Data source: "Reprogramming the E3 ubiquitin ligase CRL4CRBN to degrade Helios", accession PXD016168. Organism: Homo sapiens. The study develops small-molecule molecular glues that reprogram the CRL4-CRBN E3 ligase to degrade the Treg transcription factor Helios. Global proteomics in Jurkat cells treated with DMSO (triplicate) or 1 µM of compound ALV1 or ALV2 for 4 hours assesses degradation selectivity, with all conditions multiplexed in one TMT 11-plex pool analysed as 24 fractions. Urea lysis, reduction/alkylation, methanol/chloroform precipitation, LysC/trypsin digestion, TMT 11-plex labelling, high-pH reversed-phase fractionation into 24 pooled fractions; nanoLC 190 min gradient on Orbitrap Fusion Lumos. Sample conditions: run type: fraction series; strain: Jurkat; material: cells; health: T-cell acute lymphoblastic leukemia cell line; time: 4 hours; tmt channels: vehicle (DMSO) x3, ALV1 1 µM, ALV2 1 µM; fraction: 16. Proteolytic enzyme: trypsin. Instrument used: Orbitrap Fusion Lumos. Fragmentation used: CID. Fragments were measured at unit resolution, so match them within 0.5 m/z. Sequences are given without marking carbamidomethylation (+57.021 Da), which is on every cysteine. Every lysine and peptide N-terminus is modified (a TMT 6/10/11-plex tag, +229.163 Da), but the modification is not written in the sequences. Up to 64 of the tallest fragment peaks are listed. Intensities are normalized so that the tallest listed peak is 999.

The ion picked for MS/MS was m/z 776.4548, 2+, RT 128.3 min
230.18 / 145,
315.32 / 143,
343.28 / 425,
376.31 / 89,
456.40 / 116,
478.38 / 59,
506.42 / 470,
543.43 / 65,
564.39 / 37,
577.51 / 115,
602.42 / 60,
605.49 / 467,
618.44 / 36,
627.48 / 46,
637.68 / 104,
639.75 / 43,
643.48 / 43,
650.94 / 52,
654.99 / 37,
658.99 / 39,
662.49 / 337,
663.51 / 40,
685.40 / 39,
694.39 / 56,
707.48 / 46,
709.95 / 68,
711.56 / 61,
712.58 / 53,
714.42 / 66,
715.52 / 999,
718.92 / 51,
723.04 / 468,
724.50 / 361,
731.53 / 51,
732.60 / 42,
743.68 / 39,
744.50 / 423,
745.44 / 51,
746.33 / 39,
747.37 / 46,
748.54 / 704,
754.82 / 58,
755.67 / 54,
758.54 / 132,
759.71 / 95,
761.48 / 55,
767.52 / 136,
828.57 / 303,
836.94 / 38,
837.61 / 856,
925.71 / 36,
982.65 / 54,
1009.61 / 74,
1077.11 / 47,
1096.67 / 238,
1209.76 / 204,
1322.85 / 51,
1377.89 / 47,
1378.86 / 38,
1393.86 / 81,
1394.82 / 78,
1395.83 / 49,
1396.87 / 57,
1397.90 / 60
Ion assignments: 627.48 y(6); 724.50 y(7); 837.61 y(8); 1009.61 y(10); 1096.67 y(11); 1209.76 y(12); 605.49 y(12)++; 343.28 b(1); 456.40 b(2); 543.43 b(3); 715.52 b(5); 828.57 b(6); 925.71 b(7); 982.65 b(8); 1377.89 b(12); 707.48 y(7)-NH3; 315.32 a(1); 767.52 prec-H2O++; 1378.86 b(12) isotope
Possible identities:
1) LISGDIPGPLQGR - confident
Modifications: only the fixed ones
Molecular formula: C66[13C]4H119N18[15N]O20
Calculated monoisotopic mass: 1550.8983 Da
Share of listed intensity explained: 49%
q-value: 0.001
Protein's organism: Homo sapiens
Stretches of unproven order: G4-D5, P9-G12